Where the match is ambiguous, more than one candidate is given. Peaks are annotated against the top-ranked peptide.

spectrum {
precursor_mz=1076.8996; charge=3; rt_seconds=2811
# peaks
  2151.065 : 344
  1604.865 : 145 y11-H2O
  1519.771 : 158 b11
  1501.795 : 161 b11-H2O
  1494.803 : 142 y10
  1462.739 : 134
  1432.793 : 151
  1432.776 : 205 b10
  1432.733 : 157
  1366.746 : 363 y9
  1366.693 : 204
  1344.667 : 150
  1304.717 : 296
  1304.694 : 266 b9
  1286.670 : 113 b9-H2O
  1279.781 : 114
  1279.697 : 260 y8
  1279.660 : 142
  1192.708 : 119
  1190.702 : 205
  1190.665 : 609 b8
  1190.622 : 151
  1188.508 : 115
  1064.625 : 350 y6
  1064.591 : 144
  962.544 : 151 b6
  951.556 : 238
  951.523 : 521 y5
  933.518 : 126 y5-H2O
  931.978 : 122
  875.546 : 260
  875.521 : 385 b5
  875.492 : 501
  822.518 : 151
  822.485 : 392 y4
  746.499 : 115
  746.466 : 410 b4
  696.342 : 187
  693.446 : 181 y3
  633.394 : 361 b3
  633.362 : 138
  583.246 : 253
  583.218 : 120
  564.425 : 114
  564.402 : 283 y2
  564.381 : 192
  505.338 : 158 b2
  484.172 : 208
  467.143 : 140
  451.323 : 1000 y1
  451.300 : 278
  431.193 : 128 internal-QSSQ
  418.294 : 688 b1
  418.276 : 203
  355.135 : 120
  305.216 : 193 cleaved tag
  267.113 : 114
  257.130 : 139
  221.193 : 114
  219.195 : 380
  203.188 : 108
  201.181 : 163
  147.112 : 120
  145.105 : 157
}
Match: [iTRAQ8plex]-ISQLESDLNQSSQQSSQLEEELK[iTRAQ8plex]
Confidence: 99%
Other contenders: none found
Intensity explained: 52% | Bond coverage: 19 of 22 | Residues whose order the peaks leave open: D7-L8, S12-Q13, S16-Q17

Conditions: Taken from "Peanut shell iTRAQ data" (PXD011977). Taxonomy: Arachis hypogaea. Experimental condition: run type: fraction series; material: shell; extract: high-pH reversed-phase peptide fraction; itraq channels: mixed treatment conditions. The proteins had been digested by trypsin. Analysis was carried out on TripleTOF 5600.